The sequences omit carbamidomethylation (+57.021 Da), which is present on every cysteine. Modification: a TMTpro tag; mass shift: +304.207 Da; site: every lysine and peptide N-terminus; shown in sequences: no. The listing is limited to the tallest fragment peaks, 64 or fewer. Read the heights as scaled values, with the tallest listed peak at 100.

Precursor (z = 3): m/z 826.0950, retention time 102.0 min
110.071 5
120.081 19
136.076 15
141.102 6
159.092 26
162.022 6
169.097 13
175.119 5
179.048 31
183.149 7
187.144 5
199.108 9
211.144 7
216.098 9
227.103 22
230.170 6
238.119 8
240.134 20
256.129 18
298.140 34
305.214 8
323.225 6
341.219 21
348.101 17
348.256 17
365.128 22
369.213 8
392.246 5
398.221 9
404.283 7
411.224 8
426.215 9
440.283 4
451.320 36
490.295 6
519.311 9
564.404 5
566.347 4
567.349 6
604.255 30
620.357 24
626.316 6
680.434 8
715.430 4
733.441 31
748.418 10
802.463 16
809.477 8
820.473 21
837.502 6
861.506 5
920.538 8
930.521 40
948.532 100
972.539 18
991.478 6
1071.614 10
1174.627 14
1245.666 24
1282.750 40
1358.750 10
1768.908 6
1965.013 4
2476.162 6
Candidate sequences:
#1 VDTLSQPEALSQISVPAAWC	99%
Mods: only the fixed ones
Elemental formula: C103[13C]7H175N25[15N]2O35S
Mass error: -0.3 ppm
Explained intensity: 60%
Cleavages seen: 12 of 19
Source protein: N-terminal EF-hand calcium-binding protein 2 (Necab2, F1LQY6)
Position in protein: 365-384
Taxon: Rattus norvegicus
Cleavage: one end was not made by the enzyme
Interpreted peaks: [(141.102, "int(PA-CO)"), (159.092, "W immonium"), (169.097, "int(PA)"), (179.048, "y1+"), (199.108, "int(PE-CO)"), (216.098, "int(SQ)"), (227.103, "int(PE)"), (240.134, "int(PAA)"), (298.140, "int(PEA)"), (305.214, "intact tag"), (365.128, "y2+"), (404.283, "b1+"), (411.224, "int(PEAL)"), (426.215, "int(PAAW)"), (519.311, "b2+"), (604.255, "y5+"), (620.357, "b3+"), (626.316, "int(PEALSQ)"), (715.430, "b4-H2O+"), (733.441, "b4+"), (802.463, "b5-H2O+"), (820.473, "b5+"), (920.538, "a6+"), (930.521, "b6-H2O+"), (948.532, "b6+"), (1174.627, "b8+"), (1245.666, "b9+"), (1358.750, "b10+")]

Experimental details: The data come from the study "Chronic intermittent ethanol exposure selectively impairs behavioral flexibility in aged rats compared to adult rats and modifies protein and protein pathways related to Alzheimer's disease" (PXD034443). Organism: Rattus norvegicus. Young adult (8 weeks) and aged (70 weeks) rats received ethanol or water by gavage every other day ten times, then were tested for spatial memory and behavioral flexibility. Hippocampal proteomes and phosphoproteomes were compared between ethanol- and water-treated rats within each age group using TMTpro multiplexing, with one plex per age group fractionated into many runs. Conditions of this sample: material: hippocampus; time: aged (70 weeks old at start); tmt mix: ethanol gavage and water gavage rats; fraction: 2. Digested with trypsin. The instrument used was Q Exactive HF.